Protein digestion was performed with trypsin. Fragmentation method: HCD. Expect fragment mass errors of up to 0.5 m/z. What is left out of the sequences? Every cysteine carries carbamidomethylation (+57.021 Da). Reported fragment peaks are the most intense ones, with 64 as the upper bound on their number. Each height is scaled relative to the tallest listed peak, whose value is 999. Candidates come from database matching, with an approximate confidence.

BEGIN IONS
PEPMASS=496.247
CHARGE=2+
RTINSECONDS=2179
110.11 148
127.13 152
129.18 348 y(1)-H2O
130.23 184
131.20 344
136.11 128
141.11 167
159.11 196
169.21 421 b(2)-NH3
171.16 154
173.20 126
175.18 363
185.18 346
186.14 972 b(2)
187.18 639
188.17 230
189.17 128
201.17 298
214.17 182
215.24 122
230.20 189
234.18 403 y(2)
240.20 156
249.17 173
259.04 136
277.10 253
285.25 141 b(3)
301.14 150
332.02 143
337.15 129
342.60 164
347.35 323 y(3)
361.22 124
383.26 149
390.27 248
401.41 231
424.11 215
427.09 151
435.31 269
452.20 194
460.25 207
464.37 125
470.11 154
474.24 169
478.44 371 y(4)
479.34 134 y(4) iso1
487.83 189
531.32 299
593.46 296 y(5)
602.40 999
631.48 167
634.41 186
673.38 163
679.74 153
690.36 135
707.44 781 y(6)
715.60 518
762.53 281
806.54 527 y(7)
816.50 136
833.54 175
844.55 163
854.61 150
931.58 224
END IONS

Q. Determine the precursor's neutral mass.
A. 990.479 Da; that is (m/z − 1.00728) times 2.

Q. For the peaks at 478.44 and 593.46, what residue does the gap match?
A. The difference is 115.02, which corresponds to aspartate (D), residue mass 115.03.

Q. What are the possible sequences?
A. ANVNDMISK (prob. 99%)